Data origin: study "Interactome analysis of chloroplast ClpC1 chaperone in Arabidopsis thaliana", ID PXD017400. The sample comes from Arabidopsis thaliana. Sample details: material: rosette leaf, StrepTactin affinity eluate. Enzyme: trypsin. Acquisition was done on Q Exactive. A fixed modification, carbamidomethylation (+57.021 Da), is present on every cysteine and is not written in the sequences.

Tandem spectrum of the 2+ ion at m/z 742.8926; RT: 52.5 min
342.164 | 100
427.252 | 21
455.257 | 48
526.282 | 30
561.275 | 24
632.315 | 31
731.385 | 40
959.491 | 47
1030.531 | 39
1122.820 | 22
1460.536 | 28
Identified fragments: y4 561.275 | y5 +A 632.315 | y6 +V 731.385 | y8 +DI 959.491 | y9 +A 1030.531 | b3 +(fo)-VVD 342.164 | b4 +L 455.257 | b5 +A 526.282 | a4 427.252
Peptide call: (fo)-VVDLADIVANNWK
Assignment confidence: fairly confident
Formula: C67H105N17O21 | Monoisotopic mass: 1483.7671 Da | Error: +2.4 ppm | Intensity explained: 88% | Cleavages seen: 6 of 12 | Neutral mass: 1483.771 Da | Order not shown by the fragments: V1-D3, D6-I7, N10-K13